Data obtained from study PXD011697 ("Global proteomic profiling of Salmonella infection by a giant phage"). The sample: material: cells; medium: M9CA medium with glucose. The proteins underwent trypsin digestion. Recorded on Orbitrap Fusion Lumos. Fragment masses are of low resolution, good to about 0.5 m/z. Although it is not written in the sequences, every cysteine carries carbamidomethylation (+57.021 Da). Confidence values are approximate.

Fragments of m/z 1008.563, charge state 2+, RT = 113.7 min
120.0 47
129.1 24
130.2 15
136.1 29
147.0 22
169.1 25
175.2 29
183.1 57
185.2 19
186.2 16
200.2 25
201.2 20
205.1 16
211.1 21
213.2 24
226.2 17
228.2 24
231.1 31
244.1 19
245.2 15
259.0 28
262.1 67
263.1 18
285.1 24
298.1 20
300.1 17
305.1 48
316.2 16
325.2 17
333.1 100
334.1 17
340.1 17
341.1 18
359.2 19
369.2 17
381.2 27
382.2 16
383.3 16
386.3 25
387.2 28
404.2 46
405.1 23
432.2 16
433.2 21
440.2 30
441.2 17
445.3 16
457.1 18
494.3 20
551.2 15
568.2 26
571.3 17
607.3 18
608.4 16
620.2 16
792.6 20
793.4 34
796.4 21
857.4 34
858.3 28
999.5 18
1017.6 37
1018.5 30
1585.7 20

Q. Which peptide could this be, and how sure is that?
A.
1. GFGAVPLNDQPLSLLLSFK, 99%

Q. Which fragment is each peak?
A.
120.0 → immonium F
129.1 → y1-H2O
147.0 → y1
205.1 → b2
244.1 → b3-H2O
262.1 → b3
305.1 → a4
333.1 → b4
381.2 → y3
404.2 → a5
432.2 → b5
494.3 → y4
607.3 → y5
793.4 → y14(2+)
1017.6 → y9
1018.5 → y9 M+1